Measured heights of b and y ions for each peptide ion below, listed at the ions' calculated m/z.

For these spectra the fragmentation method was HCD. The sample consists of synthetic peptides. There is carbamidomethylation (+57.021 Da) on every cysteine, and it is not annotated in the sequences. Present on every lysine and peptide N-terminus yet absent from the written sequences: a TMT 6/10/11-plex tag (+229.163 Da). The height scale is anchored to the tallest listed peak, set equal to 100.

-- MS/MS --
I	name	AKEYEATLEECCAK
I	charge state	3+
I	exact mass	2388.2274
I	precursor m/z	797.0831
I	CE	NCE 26
mz                 relative abundance Ion
747.416            100                b9++
811.938            87                 b10++
682.895            68                 b8++
626.353            50                 b7++
767.374            47                 y4
896.417            35                 y5
607.344            32                 y3
376.276            28                 y1
540.310            28                 b5++
1025.459           28                 y6
447.313            26                 y2
891.953            26                 b11++
575.829            25                 b6++
971.968            13                 b12++
394.258            12                 b3++
1007.487           12                 b13++
384.191            11                 y4++
475.789            7                  b4++
620.299            7                  y8++
1138.543           7                  y7
1150.651           5                  b6
304.175            4                  y3++
569.775            4                  y7++
1239.591           4                  y8
1251.698           4                  b7
1310.628           4                  y9
513.233            3                  y6++
1079.614           3                  b5
1364.783           3                  b8
301.207            2                  b1
1045.021           2                  y13++

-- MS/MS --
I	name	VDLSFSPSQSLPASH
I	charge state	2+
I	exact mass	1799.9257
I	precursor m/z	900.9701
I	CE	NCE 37
mz                 relative abundance Ion
156.077            100                y1
411.199            81                 y4
878.482            66                 b6
243.109            55                 y2
444.266            40                 b2
791.450            29                 b5
644.382            23                 b4
557.350            19                 b3
1277.657           15                 b10
329.239            12                 b1
1190.625           10                 b9
314.146            9                  y3
1062.567           8                  b8
524.283            7                  y5
1390.742           7                  b11

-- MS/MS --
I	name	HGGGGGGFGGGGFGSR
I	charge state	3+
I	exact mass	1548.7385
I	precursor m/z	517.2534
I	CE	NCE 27
mz                 relative abundance Ion
694.327            100                y8
355.183            69                 b7++
709.358            58                 b7
637.305            38                 y7
457.228            25                 b9++
326.672            23                 b6++
428.717            21                 b8++
580.284            21                 y6
523.262            11                 y5
856.426            11                 b8
319.172            10                 y3
421.201            10                 y9++
485.738            10                 b10++
652.336            10                 b6
298.161            7                  b5++
841.395            7                  y9
347.667            6                  y8++
466.241            6                  y4
514.249            5                  b11++
595.315            5                  b5
367.229            4                  b1
269.650            3                  b4++
538.294            3                  b4
542.760            3                  b12++
898.417            3                  y10
913.448            3                  b9
175.119            2                  y1
290.646            2                  y6++
481.272            2                  b3
955.438            2                  y11
233.624            1                  y4++
241.140            1                  b3++
424.251            1                  b2
449.712            1                  y10++

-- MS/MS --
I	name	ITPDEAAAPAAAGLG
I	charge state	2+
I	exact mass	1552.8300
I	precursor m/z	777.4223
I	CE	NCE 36
mz                 relative abundance Ion
998.536            100                b8
927.498            54                 b7
856.461            29                 b6
785.424            27                 b5
444.302            24                 b2
656.382            15                 b4
343.254            12                 b1
556.309            8                  y7
189.123            5                  y2
1166.625           3                  b10
246.145            2                  y3
1237.663           2                  b11
1365.721           2                  b13
317.182            1                  y4
1095.588           1                  b9

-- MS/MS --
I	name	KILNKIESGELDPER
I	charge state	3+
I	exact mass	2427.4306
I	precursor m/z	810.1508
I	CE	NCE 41
mz                 relative abundance Ion
401.214            100                y3
175.119            34                 y1
587.428            10                 b1
1014.619           7                  b12++
642.952            6                  b5++
700.512            4                  b2
764.016            4                  b7++
900.564            4                  b10++
699.494            3                  b6++
813.596            2                  b3
902.421            2                  y8
927.639            2                  b4
294.218            1                  b1++
304.162            1                  y2
629.325            1                  y5
807.531            1                  b8++
836.042            1                  b9++
957.106            1                  b11++
1031.464           1                  y9

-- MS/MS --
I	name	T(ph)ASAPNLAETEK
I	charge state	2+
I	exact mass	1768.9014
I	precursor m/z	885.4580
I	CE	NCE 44
mz                 relative abundance Ion
376.276            100                y1
606.366            59                 y3
505.318            35                 y2
735.409            32                 y4
806.446            30                 y5
1130.625           26                 y8
411.184            25                 b1
919.530            10                 y6
1033.573           6                  y7
1201.663           6                  y9
569.253            5                  b3
640.290            4                  b4
851.386            2                  b6
1288.695           2                  y10
1359.732           2                  y11

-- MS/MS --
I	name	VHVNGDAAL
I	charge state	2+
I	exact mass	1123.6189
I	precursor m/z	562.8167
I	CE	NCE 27
mz                 relative abundance Ion
461.751            100                b7++
497.269            60                 b8++
426.232            43                 b6++
340.208            5                  b4++
565.366            5                  b3
203.139            4                  y2
466.298            4                  b2
851.457            4                  b6
922.494            3                  b7
132.102            2                  y1
368.719            2                  b5++
679.409            2                  b4
993.531            2                  b8
560.267            1                  y6

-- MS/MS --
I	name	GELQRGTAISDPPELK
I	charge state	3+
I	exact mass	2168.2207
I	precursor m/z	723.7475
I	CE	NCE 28
mz                 relative abundance Ion
679.367            100                b11++
812.508            32                 y5
406.758            5                  y5++
678.882            4                  y11++
715.455            3                  y4
376.276            2                  y1
489.360            2                  y2
727.894            2                  b12++
578.338            1                  b9++
657.377            1                  b4